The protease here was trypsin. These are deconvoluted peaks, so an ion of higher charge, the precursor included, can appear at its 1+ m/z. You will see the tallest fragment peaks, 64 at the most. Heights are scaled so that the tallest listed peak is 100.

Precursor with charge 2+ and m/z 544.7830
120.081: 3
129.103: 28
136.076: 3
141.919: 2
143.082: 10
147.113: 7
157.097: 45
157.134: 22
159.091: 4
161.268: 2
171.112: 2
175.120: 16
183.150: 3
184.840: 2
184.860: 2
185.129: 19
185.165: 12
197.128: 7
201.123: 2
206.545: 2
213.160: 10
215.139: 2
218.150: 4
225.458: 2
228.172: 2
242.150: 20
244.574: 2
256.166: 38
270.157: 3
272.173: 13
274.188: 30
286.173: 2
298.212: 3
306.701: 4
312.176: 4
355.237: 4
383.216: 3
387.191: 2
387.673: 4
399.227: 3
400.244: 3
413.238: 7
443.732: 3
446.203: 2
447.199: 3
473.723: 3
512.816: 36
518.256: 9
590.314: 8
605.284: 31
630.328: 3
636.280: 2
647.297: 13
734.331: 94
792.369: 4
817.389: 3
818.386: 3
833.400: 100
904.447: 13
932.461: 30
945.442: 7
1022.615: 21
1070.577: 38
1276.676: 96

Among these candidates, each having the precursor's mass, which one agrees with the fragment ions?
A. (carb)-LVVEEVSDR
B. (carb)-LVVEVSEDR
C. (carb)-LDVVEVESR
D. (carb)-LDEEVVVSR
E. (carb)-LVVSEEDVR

Answer: E, (carb)-LVVSEEDVR. Matching b and y ions: 8 for A, 8 for B, 3 for C, 3 for D and 10 for E.

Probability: 0.85
Annotated peaks: a1 129.103; b1 157.097; y1 175.120; a2 228.172; b2 256.166; y2 274.188; b3 355.237; y4 518.256; y5 647.297; y6 734.331; y7 833.400; y8 932.461